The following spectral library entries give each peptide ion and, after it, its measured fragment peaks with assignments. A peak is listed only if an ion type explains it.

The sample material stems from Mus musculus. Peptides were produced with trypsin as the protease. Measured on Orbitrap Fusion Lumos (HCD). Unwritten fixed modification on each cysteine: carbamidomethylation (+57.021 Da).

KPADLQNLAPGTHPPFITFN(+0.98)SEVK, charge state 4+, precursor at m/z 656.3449
120.08 8 imm. F
129.10 29 y1-H2O+
147.11 12 y1+
200.14 23 int. NL-CO
228.13 12 int. NL
246.18 13 y2+
375.69 10 b7-NH3++
384.21 19 b7++
393.19 30 int. PGTH
412.22 6 b4+
440.75 8 b8++
462.26 24 y4+
577.28 13 y5+
640.33 18 y11++
653.36 22 b6+
750.37 9 b7-NH3+
767.40 68 b7+
825.40 12 y7+
827.41 10 y15-H2O++
836.42 100 y15++
871.94 13 y16++
872.44 20 y16++ 13C
880.49 17 b8+
951.53 10 b9+
1182.60 7 y10+
1279.66 38 y11+
Estimated confidence: firm, 98%